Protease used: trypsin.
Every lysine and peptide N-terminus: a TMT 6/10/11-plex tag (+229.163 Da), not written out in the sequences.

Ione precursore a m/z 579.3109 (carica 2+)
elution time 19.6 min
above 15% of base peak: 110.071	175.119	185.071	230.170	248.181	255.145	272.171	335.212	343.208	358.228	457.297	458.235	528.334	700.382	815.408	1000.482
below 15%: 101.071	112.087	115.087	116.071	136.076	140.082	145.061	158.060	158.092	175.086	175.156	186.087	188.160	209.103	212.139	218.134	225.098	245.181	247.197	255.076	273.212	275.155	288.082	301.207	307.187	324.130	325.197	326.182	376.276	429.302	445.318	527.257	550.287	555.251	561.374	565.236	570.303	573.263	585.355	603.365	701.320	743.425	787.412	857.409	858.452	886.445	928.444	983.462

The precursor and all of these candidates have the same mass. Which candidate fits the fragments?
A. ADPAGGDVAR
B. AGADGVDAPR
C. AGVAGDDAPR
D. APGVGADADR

Option C. Match counts for b and y ions: 3 for A, 10 for B, 15 for C and 3 for D.

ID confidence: firm, 99%
Explained peaks: 112.087 R-NH3 immonium; 158.092 y1-NH3; 175.119 y1; 230.170 tag ion; 255.145 y2-NH3; 272.171 y2; 273.212 a1; 288.082 internal GDD; 301.207 b1; 325.197 y3-H2O; 326.182 y3-NH3; 343.208 y3; 358.228 b2; 429.302 a3; 457.297 b3; 458.235 y4; 528.334 b4; 555.251 y5-H2O; 570.303 precursor-H2O²⁺; 573.263 y5; 585.355 b5; 700.382 b6; 701.320 y7; 787.412 a7; 815.408 b7; 857.409 y9; 858.452 a8; 886.445 b8